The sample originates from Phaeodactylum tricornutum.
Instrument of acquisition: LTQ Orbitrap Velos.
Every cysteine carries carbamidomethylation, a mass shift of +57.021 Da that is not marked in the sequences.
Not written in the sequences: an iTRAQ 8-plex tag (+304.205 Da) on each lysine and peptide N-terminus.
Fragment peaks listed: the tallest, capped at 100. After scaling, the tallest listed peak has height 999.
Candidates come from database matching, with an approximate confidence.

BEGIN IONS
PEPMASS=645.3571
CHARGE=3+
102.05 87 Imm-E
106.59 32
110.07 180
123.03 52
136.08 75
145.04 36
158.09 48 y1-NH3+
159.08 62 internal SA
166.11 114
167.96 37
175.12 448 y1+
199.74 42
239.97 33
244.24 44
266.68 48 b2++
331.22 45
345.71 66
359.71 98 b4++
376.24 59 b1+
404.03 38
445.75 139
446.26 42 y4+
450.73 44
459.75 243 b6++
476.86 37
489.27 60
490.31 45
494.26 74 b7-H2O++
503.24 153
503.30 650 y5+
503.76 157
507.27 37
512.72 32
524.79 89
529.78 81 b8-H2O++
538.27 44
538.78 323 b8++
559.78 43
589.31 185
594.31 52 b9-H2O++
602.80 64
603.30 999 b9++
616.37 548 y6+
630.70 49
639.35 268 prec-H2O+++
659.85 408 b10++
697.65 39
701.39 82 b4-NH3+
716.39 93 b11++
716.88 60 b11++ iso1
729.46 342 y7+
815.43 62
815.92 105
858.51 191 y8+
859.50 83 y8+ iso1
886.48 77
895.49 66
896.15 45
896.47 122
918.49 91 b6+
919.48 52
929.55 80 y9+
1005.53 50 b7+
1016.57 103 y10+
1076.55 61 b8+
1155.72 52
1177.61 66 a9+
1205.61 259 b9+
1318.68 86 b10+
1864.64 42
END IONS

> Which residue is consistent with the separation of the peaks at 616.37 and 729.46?
Measured gap 113.09 versus residue mass 113.08: a match to leucine or isoleucine (L/I).

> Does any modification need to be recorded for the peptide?
No, none.

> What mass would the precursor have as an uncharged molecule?
1933.049 Da; that is (m/z − 1.00728) times 3.

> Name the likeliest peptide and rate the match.
- ARGEAESAELIGTAVR (confidence 99%)

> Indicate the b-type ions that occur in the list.
b1, b2, b4, b6, b7, b8, b9, b10 and b11.

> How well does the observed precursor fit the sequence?
The calculated value is m/z 645.3585, and the resulting error is -2.1 ppm.

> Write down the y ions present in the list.
y1, y4, y5, y6, y7, y8, y9 and y10.

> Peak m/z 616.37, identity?
The m/z 616.37 peak is y6+, meaning the last 6 residues (IGTAVR), charge 1+.